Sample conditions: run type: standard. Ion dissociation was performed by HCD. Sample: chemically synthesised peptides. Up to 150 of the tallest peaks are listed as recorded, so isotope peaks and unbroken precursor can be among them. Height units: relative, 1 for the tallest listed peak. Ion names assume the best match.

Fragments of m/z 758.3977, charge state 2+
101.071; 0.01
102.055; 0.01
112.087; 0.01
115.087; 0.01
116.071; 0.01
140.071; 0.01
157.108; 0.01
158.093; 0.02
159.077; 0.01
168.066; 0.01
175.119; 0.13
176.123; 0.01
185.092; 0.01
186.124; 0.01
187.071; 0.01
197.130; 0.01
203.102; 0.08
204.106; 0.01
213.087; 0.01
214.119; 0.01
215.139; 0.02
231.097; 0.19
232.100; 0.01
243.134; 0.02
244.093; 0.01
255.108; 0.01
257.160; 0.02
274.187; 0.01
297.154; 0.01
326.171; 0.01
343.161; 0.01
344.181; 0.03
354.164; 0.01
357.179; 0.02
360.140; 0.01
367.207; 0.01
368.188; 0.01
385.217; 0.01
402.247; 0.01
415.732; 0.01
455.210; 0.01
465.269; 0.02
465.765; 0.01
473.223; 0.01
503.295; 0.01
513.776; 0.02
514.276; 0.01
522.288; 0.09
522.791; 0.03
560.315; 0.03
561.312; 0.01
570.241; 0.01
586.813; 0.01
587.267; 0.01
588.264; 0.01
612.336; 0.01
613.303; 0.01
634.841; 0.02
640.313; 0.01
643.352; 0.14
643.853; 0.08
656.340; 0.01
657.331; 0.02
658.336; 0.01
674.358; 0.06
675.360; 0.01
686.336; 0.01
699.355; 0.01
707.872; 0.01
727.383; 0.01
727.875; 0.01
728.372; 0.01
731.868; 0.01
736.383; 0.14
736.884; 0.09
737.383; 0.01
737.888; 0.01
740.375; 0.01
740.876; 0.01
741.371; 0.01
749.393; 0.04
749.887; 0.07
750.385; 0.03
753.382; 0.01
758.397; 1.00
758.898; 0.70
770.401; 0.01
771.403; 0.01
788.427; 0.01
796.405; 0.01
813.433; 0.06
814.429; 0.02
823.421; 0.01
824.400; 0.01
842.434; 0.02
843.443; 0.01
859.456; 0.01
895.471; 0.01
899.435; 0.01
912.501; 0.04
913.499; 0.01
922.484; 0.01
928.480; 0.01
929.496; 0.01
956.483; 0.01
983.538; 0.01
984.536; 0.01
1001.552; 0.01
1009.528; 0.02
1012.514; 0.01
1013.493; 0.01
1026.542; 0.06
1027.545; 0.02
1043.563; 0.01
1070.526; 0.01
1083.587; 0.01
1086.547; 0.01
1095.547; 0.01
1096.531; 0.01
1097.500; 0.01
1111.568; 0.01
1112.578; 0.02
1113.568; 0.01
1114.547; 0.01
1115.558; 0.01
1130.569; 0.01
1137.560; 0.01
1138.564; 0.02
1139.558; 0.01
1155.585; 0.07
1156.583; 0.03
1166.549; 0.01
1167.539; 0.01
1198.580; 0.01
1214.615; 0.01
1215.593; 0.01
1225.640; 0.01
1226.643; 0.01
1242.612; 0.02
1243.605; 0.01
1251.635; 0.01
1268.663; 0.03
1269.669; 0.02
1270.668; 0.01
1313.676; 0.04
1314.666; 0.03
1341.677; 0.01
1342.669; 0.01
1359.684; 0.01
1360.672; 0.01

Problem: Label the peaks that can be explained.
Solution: 175.119: y(1), 274.187: y(2), 402.247: y(3), 503.295: y(4), 560.315: y(5), 674.358: y(6), 415.732: y(7)++, 465.269: y(8)++, 1043.563: y(9), 522.288: y(9)++, 586.813: y(10)++, 643.352: y(11)++, 707.872: y(12)++, 231.097: b(2), 344.181: b(3), 473.223: b(4), 587.267: b(5), 686.336: b(6), 842.434: b(7), 956.483: b(8), 1013.493: b(9), 1114.547: b(10), 1242.612: b(11), 1341.677: b(12), 157.108: y(1)-H2O, 158.093: y(1)-NH3, 257.160: y(2)-NH3, 385.217: y(3)-NH3, 656.340: y(6)-H2O, 657.331: y(6)-NH3, 813.433: y(7)-NH3, 912.501: y(8)-NH3, 1026.542: y(9)-NH3, 513.776: y(9)-NH3++, 1155.585: y(10)-NH3, 1268.663: y(11)-NH3, 634.841: y(11)-NH3++, 699.355: y(12)-NH3++, 213.087: b(2)-H2O, 326.171: b(3)-H2O, 455.210: b(4)-H2O, 570.241: b(5)-NH3, 1096.531: b(10)-H2O, 203.102: a(2), 658.336: a(6), 928.480: a(8), 1086.547: a(10), 1214.615: a(11), 1313.676: a(12), 749.393: precursor-H2O++, 749.887: precursor-NH3++, 758.397: precursor++, 159.077: internal GT, 186.124: internal NV-CO, 214.119: internal NV, 215.139: internal EI-CO, 243.134: internal EI, 244.093: internal EN, 343.161: internal ENV, 357.179: internal IEN, 101.071: imm. Q, 102.055: imm. E, 112.087: imm. R-NH3, 176.123: y(1) isotope, 204.106: a(2) isotope, 232.100: b(2) isotope, 514.276: y(9)-NH3++ isotope, 522.791: y(9)++ isotope, 643.853: y(11)++ isotope, 675.360: y(6) isotope, 750.385: precursor-NH3++ isotope, 758.898: precursor++ isotope, 814.429: y(7)-NH3 isotope, 843.443: b(7) isotope, 913.499: y(8)-NH3 isotope, 1027.545: y(9)-NH3 isotope, 1115.558: b(10) isotope, 1156.583: y(10)-NH3 isotope, 1243.605: b(11) isotope, 1269.669: y(11)-NH3 isotope, 1270.668: y(11)-NH3 2nd isotope, 1342.669: b(12) isotope

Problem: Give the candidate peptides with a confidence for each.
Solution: {"TEIENVRNGTQVR": "99%"}

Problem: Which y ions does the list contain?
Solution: y1, y2, y3, y4, y5, y6, y7, y8, y9, y10, y11 and y12.

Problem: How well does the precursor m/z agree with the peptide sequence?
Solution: Since the calculated m/z is 758.3973, the error works out to +0.5 ppm.

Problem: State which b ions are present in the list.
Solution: b2, b3, b4, b5, b6, b7, b8, b9, b10, b11 and b12.

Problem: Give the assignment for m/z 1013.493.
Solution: At m/z 1013.493 the ion is b(9), which denotes the first 9 residues (TEIENVRNG), charge 1+.